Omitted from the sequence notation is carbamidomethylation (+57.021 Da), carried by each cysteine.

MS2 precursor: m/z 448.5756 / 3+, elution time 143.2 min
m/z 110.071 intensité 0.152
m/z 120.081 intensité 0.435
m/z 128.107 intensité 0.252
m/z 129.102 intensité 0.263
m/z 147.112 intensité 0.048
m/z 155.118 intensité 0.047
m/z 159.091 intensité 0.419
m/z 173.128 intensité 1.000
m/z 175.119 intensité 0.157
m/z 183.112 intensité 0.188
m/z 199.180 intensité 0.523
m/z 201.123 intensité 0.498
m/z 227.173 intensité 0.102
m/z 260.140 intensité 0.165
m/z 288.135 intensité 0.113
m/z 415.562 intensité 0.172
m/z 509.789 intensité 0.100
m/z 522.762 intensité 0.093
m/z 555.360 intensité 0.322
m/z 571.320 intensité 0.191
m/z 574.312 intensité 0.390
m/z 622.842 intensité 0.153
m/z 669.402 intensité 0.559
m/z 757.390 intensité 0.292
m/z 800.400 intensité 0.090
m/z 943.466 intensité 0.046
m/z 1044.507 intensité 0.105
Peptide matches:
1) VTVTWWSHSIK (prob. 0.99)
Calculated monoisotopic mass: 1342.7034 Da | Matched intensity: 48% | Source protein: Pterin-4-alpha-carbinolamine dehydratase (phhB, Q88EH2) | Position in protein: 84-94 | Precursor neutral mass: 1342.705 Da | Order not shown by the fragments: V1-T2, S7-I10
Ion assignments:
Imm-H: 110.071
y1-H2O: 129.102
y1: 147.112
Imm-W: 159.091
a2: 173.128
b2-H2O: 183.112
b2: 201.123
y8++: 522.762
y5: 571.320
y6: 757.390
y7: 943.466
y8: 1044.507

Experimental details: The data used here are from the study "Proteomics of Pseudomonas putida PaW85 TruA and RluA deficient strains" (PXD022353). This one is from Pseudomonas putida KT2440. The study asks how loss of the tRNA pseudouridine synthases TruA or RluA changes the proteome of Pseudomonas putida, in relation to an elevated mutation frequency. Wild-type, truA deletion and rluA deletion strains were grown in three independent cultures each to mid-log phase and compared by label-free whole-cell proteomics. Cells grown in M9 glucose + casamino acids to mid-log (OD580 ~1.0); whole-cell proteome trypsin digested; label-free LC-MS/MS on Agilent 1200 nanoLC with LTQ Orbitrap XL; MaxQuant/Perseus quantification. The sample: strain: PaW85 (KT2440 isogenic); material: whole cells; genotype: wild type; medium: M9 glucose + casamino acids; time: mid-log phase. The protein sample was treated with trypsin for digestion. Instrument = LTQ Orbitrap XL.